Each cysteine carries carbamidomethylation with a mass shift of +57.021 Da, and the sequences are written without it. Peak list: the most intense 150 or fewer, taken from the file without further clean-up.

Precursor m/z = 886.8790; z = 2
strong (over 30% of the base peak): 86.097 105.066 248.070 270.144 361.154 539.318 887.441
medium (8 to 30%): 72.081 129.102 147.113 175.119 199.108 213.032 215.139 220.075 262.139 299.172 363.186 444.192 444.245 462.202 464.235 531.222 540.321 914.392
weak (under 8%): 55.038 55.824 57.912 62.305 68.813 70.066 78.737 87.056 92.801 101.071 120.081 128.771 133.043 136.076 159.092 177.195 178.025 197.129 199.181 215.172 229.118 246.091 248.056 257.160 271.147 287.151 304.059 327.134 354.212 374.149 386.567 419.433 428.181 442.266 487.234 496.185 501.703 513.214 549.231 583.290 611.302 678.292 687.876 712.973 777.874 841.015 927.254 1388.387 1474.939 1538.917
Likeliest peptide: SCLTSFYGMDFTTDK [99%]
Chemical formula: C77H113N17O27S2
Bonds covered: 10 of 14
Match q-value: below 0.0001
Precursor neutral mass: 1771.743 Da
Residues whose order the peaks leave open: S1-C2, F6-Y7, G8-D10
Peak identities: 248.070 = b2, 86.097 = imm L/I, 361.154 = b3, 462.202 = b4, 262.139 = y2, 464.235 = y4, 220.075 = a2, 444.192 = b4-H2O, 215.139 = LT internal, 147.113 = y1, 531.222 = b5-H2O, 914.392 = y8, 363.186 = y3, 129.102 = y1-H2O, 678.292 = b6-H2O, 611.302 = y5, 136.076 = imm Y, 120.081 = imm F, 549.231 = b5, 197.129 = LT-H2O internal, 133.043 = imm C(cam)
Probably co-isolated: LANMGITACWIPPPTK [z=2] - 299.172 = b3, 442.266 = y4, 487.234 = b5, 539.318 = y5

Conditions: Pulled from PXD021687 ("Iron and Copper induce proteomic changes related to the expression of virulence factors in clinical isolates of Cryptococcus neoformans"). The sample was sourced from Cryptococcus neoformans VNI. Conditions of this sample: strain: clinical isolate 2807 (VNI); material: cytoplasmic protein extract of yeast cells; medium: minimal medium. Digest: trypsin. MS/MS acquired on Q Exactive HF.